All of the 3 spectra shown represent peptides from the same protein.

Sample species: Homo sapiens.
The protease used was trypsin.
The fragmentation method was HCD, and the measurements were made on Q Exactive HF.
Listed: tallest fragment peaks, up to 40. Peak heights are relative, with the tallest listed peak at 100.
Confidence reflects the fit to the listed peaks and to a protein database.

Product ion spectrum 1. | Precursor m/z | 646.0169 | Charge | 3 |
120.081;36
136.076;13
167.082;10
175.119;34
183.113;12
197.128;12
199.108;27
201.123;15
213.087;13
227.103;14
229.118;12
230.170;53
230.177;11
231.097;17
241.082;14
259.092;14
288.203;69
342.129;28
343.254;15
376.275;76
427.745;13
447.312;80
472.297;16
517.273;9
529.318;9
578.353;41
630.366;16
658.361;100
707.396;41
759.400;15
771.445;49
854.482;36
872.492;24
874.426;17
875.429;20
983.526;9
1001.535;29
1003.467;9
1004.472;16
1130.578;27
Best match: (tmt)-LEGELTEEVEMAK(tmt) (near certain)
Peak assignments: 201.12 internal EV-CO; 213.09 internal TE-H2O; 229.12 internal EV; 230.17 tag ion; 231.10 internal TE; 241.08 internal EE-H2O; 259.09 internal EE; 343.25 b_1; 376.28 y_1; 447.31 y_2; 472.30 b_2; 529.32 b_3; 578.35 y_3; 630.37 a_4; 658.36 b_4; 707.40 y_4; 771.45 b_5; 854.48 b_6-H2O; 872.49 b_6; 983.53 b_7-H2O; 1001.54 b_7; 1130.58 b_8

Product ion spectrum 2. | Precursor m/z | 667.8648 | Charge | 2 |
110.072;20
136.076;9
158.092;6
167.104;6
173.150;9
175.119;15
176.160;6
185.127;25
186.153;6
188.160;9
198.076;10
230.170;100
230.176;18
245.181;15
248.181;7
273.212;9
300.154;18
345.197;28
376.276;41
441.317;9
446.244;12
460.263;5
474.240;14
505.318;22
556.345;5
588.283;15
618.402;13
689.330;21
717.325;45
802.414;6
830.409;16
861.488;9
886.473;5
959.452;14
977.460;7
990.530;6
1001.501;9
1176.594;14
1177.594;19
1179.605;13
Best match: (tmt)-DENEIEK(tmt) (near certain)
Peak assignments: 230.17 tag ion; 345.20 b_1; 376.28 y_1; 446.24 a_2; 474.24 b_2; 505.32 y_2; 588.28 b_3; 618.40 y_3; 689.33 a_4; 717.33 b_4; 802.41 a_5; 830.41 b_5; 861.49 y_5; 959.45 b_6; 990.53 y_6

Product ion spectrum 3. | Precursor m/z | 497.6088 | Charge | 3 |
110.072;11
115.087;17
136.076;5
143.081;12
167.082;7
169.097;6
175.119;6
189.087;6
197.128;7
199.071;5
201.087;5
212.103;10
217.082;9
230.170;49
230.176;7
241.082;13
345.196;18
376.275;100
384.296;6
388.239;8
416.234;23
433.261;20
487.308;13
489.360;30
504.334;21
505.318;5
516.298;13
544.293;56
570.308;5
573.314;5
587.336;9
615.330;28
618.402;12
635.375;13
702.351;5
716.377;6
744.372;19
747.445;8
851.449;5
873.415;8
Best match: (tmt)-DAQAEEEIK(tmt) (near certain)
Peak assignments: 201.09 internal AE; 230.17 tag ion; 345.20 b_1; 376.28 y_1; 388.24 a_2; 416.23 b_2; 489.36 y_2; 516.30 a_3; 544.29 b_3; 587.34 a_4; 615.33 b_4; 618.40 y_3; 716.38 a_5; 744.37 b_5; 747.45 y_4; 873.42 b_6

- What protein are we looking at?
  Structural maintenance of chromosomes protein 1A (SMC1A, Q14683).

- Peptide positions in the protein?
  LEGELTEEVEMAK (455-467), DENEIEK (845-851), DAQAEEEIK (992-1000).

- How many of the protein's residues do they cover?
  They cover 29 of 1233 residues (2%).